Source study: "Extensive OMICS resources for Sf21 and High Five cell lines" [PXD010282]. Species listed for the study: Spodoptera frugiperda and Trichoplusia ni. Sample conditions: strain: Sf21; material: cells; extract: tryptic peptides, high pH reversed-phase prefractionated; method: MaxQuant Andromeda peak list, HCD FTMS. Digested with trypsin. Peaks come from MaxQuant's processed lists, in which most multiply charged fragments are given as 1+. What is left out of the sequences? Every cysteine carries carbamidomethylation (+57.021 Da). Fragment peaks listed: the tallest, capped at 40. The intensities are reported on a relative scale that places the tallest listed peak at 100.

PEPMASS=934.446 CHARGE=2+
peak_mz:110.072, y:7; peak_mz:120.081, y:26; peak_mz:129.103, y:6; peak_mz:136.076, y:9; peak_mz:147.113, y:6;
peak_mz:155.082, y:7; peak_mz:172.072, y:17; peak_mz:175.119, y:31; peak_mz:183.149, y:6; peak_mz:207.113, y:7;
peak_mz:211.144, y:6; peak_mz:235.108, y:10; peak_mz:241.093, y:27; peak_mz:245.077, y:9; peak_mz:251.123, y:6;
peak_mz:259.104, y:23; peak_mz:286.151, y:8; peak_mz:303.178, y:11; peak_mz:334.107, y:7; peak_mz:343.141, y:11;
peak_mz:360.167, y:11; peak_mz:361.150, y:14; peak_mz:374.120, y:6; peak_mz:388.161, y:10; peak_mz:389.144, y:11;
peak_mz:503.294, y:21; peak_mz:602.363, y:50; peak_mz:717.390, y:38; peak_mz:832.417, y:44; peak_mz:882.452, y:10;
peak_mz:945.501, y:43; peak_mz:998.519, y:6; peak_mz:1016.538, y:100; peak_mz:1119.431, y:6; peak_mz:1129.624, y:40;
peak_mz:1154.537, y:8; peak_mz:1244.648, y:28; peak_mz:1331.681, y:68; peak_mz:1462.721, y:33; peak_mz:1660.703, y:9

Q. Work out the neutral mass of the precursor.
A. 1866.877 Da, i.e. (m/z − 1.00728) × 2.

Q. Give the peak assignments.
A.
175.119	y1
303.178	y2
503.294	y4
602.363	y5
717.390	y6
832.417	y7
945.501	y8
1016.538	y9
1129.624	y10
1244.648	y11
1331.681	y12
1462.721	y13
172.072	b2
259.104	b3
286.151	y2-17
998.519	y9-18
241.093	b3-18
388.161	b4-18
389.144	b4-17
207.113	SF-28 internal
235.108	SF internal
334.107	MSD internal
120.081	Imm-F

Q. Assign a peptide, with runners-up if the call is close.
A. GNSFMSDIAIDDVSIQR
Est. probability: 99%

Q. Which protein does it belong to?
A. Uncharacterized protein LOC118280749 (LOC118280749, A0A9R0DJJ7, Spodoptera frugiperda), residues 295 to 311 (shared; other genes: 3).